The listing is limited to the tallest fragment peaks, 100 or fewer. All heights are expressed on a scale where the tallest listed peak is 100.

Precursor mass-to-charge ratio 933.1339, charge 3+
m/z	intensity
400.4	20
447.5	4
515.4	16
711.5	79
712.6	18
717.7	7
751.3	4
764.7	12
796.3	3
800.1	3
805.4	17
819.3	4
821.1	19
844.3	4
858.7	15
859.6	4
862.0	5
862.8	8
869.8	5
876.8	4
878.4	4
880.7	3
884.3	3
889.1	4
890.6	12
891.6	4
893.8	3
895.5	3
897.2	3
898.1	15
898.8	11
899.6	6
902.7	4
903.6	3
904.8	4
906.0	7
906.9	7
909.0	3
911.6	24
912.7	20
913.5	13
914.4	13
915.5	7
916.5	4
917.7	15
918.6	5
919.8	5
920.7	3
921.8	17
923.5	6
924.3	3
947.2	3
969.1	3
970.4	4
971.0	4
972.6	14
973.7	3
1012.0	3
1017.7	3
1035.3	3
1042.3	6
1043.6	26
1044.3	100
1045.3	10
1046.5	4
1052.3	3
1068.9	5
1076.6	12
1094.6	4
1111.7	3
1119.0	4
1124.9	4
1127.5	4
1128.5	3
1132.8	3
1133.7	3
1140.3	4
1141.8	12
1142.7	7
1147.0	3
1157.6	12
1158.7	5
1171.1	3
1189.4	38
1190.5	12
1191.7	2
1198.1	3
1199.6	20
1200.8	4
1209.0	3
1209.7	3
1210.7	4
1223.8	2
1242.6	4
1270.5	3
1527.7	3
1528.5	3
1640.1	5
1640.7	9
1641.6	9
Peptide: [+57.0215]-M[+15.9949]YSYVTEELPQLINANFPVDPQR
Probability correct: 0.70
Alternative assignments: none of these 0.30
Ion assignments: b17++ at 1044.3 | y6 at 711.5 | y9 at 1043.6 | b20++ at 1199.6 | y3 at 400.4 | b13++ at 821.1 | y6 isotope at 712.6 | y14++ at 805.4 | y4 at 515.4 | y7 at 858.7 | y8 at 972.6 | b12++ at 764.7 | y10 at 1157.6 | b8 at 1076.6 | y10 isotope at 1158.7 | y7 isotope at 859.6 | y8 isotope at 973.7

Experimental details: Taxon: Mus musculus. Sample details: run type: fraction series; material: bone marrow-derived macrophage conditioned medium; medium: serum-free medium; time: 24 hours culture; extract: SDS-PAGE gel slices, in-gel trypsin digest. enzyme=trypsin. These spectra were measured on LTQ Orbitrap. Fragment tolerance: 0.5 m/z.